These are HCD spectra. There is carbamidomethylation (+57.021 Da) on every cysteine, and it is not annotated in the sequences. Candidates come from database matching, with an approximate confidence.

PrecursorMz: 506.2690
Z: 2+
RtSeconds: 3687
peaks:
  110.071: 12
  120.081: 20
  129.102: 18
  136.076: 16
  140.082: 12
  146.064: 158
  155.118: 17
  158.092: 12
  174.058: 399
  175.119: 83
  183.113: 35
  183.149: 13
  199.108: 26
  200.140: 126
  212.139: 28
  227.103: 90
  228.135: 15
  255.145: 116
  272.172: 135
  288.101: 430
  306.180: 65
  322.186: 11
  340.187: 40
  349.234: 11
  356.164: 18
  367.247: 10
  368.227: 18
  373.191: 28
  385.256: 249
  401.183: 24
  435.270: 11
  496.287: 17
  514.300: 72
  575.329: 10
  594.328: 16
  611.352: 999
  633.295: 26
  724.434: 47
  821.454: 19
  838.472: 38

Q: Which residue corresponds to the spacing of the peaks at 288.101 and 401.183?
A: The separation is 113.082, consistent with leucine or isoleucine (L/I) at residue mass 113.084.

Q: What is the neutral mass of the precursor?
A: The m/z less the proton mass (1.00728), all multiplied by 2, is 1010.523 Da.

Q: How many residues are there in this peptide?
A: 8 amino acid residues.

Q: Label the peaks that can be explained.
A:
146.064 → a1
158.092 → y1-NH3
174.058 → b1
175.119 → y1
199.108 → int(PE-CO)
200.140 → int(NL-CO)
227.103 → int(PE)
228.135 → int(NL)
255.145 → y2-NH3
272.172 → y2
288.101 → b2
306.180 → y5^2+
340.187 → int(LPE)
367.247 → y3-H2O
368.227 → y3-NH3
373.191 → a3
385.256 → y3
401.183 → b3
496.287 → y4-H2O
514.300 → y4
594.328 → y5-NH3
611.352 → y5
724.434 → y6
821.454 → y7-NH3
838.472 → y7

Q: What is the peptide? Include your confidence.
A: [Acetyl]-MNLPEIPR
Estimated confidence: near certain

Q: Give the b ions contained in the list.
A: b1, b2 and b3.

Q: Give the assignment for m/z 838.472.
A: The peak at m/z 838.472 comes from y7, that is, the last 7 residues (NLPEIPR), charge 1+.

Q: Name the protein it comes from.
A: AP-3 complex subunit sigma-1 (AP3S1, Q92572), residues 168 to 175.

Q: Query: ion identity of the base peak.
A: Assignment for m/z 611.352: y5, i.e. the last 5 residues (PEIPR), charge 1+.